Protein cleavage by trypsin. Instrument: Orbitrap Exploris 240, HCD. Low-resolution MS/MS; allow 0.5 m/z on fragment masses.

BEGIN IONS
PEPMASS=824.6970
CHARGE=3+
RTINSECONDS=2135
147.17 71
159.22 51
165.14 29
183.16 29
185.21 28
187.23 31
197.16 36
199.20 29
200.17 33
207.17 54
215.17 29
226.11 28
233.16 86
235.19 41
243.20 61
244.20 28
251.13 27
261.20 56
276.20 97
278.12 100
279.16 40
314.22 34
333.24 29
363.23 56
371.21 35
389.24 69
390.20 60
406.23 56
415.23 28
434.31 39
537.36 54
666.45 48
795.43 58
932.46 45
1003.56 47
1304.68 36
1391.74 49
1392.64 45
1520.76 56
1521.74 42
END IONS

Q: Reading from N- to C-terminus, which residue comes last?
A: Residue: lysine (K).

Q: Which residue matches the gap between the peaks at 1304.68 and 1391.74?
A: The two peaks differ by 87.06; this matches serine (S), residue mass 87.03.

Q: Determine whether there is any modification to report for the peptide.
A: The answer is no.

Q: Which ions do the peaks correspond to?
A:
147.17  y1 +K
333.24  y2 +W
537.36  y4 +FG
666.45  y5 +E
795.43  y6 +E
932.46  y7 +H
1003.56  y8 +A
1304.68  y11 +GED
1391.74  y12 +S
1520.76  y13 +E
278.12  b2 +YN
406.23  b3 +Q
261.20  b2-NH3
389.24  b3-NH3
159.22  W immonium
1392.64  y12 isotope
1521.74  y13 isotope

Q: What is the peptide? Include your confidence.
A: YNQASFQIESGEDAHEEFGWK (0.99)

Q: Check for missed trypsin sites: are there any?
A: Missed sites: 0.

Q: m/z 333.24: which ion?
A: The peak at m/z 333.24 belongs to y2, i.e. the last 2 residues (WK), charge 1+.

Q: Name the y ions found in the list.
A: y1, y2, y4, y5, y6, y7, y8, y11, y12 and y13.